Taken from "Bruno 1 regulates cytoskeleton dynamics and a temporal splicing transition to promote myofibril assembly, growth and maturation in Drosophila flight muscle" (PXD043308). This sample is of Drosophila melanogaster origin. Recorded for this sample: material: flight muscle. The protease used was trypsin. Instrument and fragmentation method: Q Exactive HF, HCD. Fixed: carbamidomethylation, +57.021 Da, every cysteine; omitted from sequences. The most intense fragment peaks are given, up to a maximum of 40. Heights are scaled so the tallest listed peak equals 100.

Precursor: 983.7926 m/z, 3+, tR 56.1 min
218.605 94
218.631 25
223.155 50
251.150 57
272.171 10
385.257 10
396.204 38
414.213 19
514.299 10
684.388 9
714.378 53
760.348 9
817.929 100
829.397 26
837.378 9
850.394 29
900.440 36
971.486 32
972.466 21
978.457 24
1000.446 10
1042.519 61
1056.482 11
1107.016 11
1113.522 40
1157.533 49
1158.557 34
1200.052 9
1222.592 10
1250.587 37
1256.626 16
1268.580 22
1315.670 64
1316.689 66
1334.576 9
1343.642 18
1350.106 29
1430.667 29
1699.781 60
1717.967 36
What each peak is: 272.171 = y2 +PR, 385.257 = y3 +L, 514.299 = y4 +E, 714.378 = y6 +AE, 829.397 = y7 +D, 900.440 = y8 +A, 971.486 = y9 +A, 1042.519 = y10 +A, 1157.533 = y11 +D, 1256.626 = y12 +V, 1343.642 = y13 +S, 1430.667 = y14 +S, 1699.781 = y17 +PGD, 850.394 = y17++, 1056.482 = y20++ +FQH, 1107.016 = y21++ +T, 1200.052 = y22++ +W, 1268.580 = y23++ +H, 1350.106 = y24++ +Y, 251.150 = b2 +HL, 414.213 = b3 +Y, 1113.522 = b8, 1250.587 = b9 +H, 760.348 = b12++ +PGD, 396.204 = b3-H2O, 223.155 = a2, 1222.592 = a9
Likeliest peptide: HLYHWTFQHPGDSSVDAAADAEELPR (prob. 0.99)
Formula: C131H185N37O42
Calculated monoisotopic mass: 2948.3478 Da
Precursor mass error: +2.8 ppm
Matched intensity: 61%
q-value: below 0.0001
From protein: Limpet, isoform K (Lmpt, Q7KUQ6)
Species: Drosophila melanogaster
Order not fixed by the main ion series: H1-L2, F7-Q8, P10-D12, A21-E22, P25-R26